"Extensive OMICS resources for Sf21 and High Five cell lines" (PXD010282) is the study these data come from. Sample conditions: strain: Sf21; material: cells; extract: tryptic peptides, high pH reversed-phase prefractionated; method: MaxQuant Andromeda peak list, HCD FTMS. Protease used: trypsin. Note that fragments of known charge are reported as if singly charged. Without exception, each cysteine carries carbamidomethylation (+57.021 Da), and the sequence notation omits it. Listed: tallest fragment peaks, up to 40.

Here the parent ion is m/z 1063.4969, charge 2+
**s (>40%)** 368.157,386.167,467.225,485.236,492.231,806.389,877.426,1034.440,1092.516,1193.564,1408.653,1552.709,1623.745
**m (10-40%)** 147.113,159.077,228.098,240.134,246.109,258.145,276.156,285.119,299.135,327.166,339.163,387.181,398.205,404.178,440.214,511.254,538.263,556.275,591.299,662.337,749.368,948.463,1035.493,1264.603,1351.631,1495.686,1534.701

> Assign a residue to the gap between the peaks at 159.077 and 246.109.
The residue mass of serine (S) is 87.032, which matches the gap of 87.032.

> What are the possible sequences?
SASGTVAGSGSATGSAAGSAVSEEK
Probability correct: 99%
Next best: nothing close

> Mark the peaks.
147.113 -> y_1, 159.077 -> b_2, 228.098 -> b_3-H2O, 246.109 -> b_3, 258.145 -> y_2-H2O, 276.156 -> y_2, 285.119 -> b_4-H2O, 386.167 -> b_5-H2O, 404.178 -> b_5, 485.236 -> b_6-H2O, 492.231 -> y_4, 556.275 -> b_7-H2O, 591.299 -> y_5, 662.337 -> y_6, 749.368 -> y_7, 806.389 -> y_8, 877.426 -> y_9, 948.463 -> y_10, 1035.493 -> y_11, 1092.516 -> y_12, 1193.564 -> y_13, 1264.603 -> y_14, 1351.631 -> y_15, 1408.653 -> y_16, 1495.686 -> y_17, 1534.701 -> y_18-H2O, 1552.709 -> y_18, 1623.745 -> y_19